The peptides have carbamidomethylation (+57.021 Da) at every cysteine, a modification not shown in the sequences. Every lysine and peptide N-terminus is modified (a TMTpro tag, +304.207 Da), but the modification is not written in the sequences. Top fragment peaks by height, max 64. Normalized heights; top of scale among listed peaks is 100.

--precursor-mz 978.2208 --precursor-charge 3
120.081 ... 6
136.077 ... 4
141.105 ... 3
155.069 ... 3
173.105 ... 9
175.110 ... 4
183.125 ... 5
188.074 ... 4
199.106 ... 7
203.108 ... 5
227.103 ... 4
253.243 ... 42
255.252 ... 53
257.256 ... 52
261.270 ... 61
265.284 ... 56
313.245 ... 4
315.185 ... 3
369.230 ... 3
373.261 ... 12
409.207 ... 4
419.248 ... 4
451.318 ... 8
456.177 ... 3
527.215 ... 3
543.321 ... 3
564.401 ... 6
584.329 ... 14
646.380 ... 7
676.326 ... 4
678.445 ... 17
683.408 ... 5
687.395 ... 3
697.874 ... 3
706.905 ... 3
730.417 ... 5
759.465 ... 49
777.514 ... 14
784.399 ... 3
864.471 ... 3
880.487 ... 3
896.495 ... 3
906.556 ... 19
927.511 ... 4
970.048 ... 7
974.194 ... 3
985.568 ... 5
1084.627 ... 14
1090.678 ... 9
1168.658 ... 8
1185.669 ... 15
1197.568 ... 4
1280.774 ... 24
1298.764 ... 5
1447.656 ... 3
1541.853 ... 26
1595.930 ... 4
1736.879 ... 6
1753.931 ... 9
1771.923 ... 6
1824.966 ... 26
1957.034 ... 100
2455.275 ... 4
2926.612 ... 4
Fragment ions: 451.318 [y1]; 564.401 [y2]; 646.380 [b3]; 678.445 [y3]; 687.395 [y10-H2O^2]; 759.465 [b4]; 777.514 [y4]; 906.556 [y5]; 985.568 [b6]; 1084.627 [b7]; 1090.678 [y7]; 1168.658 [b8-NH3]; 1185.669 [b8]; 1298.764 [b9]; 1541.853 [b11]; 1753.931 [b13-H2O]; 1771.923 [b13]; 1824.966 [b14-H2O]
Matches:
1. NVQLPEVTINEETALAEVNLK | 99%
Formula: C117[13C]14H220N28[15N]4O42; Theoretical neutral mass: 2931.6414 Da; Precursor mass error: -0.3 ppm; Backbone bonds with an ion: 14 of 20; Protein match: Exosome complex component RRP43 (Exosc8, A0A9J7F922); Residues: 166-186; Neutral mass: 2931.641 Da

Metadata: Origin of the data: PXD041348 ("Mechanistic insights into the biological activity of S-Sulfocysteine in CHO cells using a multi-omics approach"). The sample was obtained from Cricetulus griseus. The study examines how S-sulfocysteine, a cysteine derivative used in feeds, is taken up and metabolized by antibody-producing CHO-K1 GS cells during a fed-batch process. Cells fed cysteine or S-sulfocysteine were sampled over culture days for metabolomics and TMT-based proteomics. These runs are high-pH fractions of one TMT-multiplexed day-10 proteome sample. Experimental condition: run type: fraction series; strain: CHO-K1 GS; material: cells; extract: tryptic peptides, high pH reversed-phase fraction; fraction: fraction 3. Cleaved with trypsin. Note that the instrument was timsTOF Pro.